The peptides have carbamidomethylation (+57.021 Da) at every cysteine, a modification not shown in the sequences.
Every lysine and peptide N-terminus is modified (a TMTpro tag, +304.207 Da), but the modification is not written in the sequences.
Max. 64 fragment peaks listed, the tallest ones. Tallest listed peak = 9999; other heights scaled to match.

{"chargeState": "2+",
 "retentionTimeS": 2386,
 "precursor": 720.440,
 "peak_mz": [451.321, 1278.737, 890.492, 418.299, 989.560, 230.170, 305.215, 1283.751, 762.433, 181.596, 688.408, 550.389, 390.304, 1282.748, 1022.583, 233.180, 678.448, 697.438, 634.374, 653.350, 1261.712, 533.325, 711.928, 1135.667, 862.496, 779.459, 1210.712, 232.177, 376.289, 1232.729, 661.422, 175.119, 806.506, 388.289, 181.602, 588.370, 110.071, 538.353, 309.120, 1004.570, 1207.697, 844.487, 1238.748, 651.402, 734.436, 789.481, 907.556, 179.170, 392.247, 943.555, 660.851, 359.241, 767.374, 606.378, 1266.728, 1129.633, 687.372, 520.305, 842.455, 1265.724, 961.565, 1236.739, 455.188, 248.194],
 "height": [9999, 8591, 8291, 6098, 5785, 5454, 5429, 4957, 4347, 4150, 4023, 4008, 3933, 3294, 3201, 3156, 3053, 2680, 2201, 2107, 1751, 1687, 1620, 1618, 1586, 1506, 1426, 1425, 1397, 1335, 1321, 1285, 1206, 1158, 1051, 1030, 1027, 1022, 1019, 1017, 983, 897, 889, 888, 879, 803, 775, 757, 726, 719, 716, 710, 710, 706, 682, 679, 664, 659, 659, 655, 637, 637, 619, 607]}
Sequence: IS[+27.9949]TQQVK (probable)
Theoretical neutral mass: 1438.8641 Da; Matched intensity: 49%; Cleavages seen: 6 of 6; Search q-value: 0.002; Protein match: Glutathione S-transferase kappa 1 (Gstk1, Q9DCM2); Neutral mass: 1438.865 Da; Stretches of unproven order: none
Peak assignments: whole tag 305.215; a1 390.304; b1 418.299; y1 451.321; b2 533.325; y2 550.389; a3 606.378; b3 634.374; y3-17 661.422; y3 678.448; prec-17^2 711.928; a4 734.436; b4 762.433; y4-17 789.481; y4 806.506; a5 862.496; b5 890.492; y5 907.556; a6 961.565; b6 989.560; y6-18 1004.570; y6 1022.583

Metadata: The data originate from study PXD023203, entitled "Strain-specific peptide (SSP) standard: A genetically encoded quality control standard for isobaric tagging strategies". This one is from Mus musculus. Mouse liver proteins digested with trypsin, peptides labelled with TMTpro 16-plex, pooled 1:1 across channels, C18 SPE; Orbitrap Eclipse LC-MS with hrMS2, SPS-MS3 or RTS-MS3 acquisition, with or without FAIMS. Sample conditions: material: liver; mixed channels: liver from 8 mouse strains (129S1/SvImJ, A/J, C57BL/6J, CAST/EiJ, NOD/ShiLtJ, NZO/HlLtJ, PWK/PhJ, WSB/EiJ). Digest: trypsin. Spectra from Orbitrap Eclipse, fragmentation method HCD.